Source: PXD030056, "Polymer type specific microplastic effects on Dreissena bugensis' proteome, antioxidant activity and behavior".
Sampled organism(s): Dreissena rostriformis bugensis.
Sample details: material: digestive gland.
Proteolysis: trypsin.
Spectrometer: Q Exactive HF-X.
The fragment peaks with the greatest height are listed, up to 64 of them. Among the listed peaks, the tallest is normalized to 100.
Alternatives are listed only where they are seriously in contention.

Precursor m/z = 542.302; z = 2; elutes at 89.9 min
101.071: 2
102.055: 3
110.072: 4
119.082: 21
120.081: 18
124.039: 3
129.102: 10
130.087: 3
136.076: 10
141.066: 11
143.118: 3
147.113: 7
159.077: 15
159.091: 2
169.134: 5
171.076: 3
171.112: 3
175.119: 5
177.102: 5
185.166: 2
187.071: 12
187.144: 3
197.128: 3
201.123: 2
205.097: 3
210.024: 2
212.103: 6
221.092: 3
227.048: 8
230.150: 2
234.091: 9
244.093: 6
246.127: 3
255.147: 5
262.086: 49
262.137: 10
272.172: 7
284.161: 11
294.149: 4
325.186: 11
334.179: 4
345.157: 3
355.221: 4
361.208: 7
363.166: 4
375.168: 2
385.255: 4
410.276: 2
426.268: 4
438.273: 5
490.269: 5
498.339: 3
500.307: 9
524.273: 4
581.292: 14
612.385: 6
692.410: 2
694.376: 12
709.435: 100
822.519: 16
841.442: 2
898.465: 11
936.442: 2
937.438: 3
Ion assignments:
  175.119 y1
  212.103 int PN
  234.091 a2
  255.147 y2-NH3
  262.086 b2
  272.172 y2
  325.186 int IPN
  355.221 y6++
  375.168 b3
  385.255 y3
  438.273 int IPNI
  498.339 y4
  612.385 y5
  692.410 y6-NH3
  709.435 y6
  822.519 y7
Hits:
- TC[+57.0215]IPNILPR [0.99]
Chemical formula: C47H82N14O13S | Bonds covered: 7 of 8 | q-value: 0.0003 | Source protein: 2-hydroxyacyl-CoA lyase 1 (DPMN_064426, A0A9D4CDK3) | Neutral mass: 1082.589 Da
Apparently also in the isolation window: GEGFLGYVDK [z=2] - y1 147.113, b2 187.071, b3 244.093, y2 262.137, y3 361.208, y4 524.273, y5 581.292, y6 694.376, y7 841.442, y8 898.465